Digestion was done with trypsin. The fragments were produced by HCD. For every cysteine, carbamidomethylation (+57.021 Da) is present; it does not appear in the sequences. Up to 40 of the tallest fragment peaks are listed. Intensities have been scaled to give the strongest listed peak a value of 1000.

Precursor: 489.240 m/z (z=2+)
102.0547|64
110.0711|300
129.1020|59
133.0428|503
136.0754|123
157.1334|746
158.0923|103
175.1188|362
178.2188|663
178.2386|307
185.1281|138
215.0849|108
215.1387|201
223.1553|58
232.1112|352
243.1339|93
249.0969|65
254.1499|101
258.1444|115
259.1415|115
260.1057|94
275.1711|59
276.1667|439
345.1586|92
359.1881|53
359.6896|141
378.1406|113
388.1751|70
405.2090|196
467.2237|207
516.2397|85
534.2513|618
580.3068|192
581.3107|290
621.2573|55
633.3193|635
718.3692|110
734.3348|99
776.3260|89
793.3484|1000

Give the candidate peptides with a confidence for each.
{"ALCVEETR": "99%"}

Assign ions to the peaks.
y6 at 793.3484, a2 at 157.1334, y5 at 633.3193, y4 at 534.2513, imm C(cam) at 133.0428, y2 at 276.1667, y1 at 175.1188, internal-CV-28 at 232.1112, y3 at 405.2090, b2 at 185.1281, y2-17 at 259.1415, y1-17 at 158.0923, internal-CV at 260.1057, b3 at 345.1586, y6-17 at 776.3260, y4-18 at 516.2397, imm E at 102.0547